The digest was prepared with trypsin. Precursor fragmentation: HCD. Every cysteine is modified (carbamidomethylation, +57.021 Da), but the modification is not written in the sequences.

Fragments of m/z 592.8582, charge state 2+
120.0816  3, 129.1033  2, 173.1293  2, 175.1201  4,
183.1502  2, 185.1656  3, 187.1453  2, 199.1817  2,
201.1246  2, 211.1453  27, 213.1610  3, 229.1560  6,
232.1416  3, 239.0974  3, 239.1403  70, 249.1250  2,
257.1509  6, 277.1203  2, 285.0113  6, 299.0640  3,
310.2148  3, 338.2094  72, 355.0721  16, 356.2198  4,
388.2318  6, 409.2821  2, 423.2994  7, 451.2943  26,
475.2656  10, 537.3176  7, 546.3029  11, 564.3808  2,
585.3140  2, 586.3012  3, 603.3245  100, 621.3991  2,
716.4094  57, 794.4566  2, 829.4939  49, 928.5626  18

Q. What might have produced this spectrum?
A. (ac)-TLVLIGASGVGR (99%)

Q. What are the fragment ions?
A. 175.1201 (y1); 185.1656 (internal LV-CO); 213.1610 (internal LV); 229.1560 (a2); 232.1416 (y2); 239.1403 (b2-H2O); 257.1509 (b2); 338.2094 (b3-H2O); 356.2198 (b3); 388.2318 (y4); 451.2943 (b4-H2O); 475.2656 (y5); 546.3029 (y6); 564.3808 (b5-H2O); 585.3140 (y7-H2O); 586.3012 (y7-NH3); 603.3245 (y7); 621.3991 (b6-H2O); 716.4094 (y8); 829.4939 (y9); 928.5626 (y10)

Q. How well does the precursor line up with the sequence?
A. Referenced to the computed m/z of 592.8535, the error is +7.9 ppm.